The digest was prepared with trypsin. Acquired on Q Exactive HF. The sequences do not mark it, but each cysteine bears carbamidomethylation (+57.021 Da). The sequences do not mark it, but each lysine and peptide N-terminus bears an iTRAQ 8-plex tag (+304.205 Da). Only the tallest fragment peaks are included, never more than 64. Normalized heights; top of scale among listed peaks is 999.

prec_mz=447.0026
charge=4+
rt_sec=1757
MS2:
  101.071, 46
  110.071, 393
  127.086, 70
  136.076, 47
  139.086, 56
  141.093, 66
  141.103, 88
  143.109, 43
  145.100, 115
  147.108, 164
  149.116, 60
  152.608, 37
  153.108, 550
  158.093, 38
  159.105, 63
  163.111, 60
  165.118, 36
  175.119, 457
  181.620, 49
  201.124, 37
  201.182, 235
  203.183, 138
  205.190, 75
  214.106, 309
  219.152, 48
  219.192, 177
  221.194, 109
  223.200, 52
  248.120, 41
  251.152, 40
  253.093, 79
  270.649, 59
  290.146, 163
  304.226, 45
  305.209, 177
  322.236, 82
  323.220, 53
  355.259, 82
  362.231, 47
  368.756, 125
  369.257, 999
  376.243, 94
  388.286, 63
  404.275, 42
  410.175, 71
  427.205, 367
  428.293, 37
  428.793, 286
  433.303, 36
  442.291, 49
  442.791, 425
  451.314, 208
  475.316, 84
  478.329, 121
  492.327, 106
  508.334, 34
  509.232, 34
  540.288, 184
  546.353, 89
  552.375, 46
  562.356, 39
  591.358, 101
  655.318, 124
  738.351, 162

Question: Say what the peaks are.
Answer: y1 = 175.119, y2 = 290.146, y3 = 427.205, y3++ = 214.106, y4 = 540.288, y4++ = 270.649, y5 = 655.318, b1++ = 369.257, b2++ = 442.791, b3++ = 492.327, y1-NH3 = 158.093, y3-NH3 = 410.175, y6-CH4SO = 738.351, internal IH = 251.152, internal HD = 253.093, Imm-H = 110.071

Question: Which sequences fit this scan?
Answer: {"KFVM(ox)DIHDR": 0.99}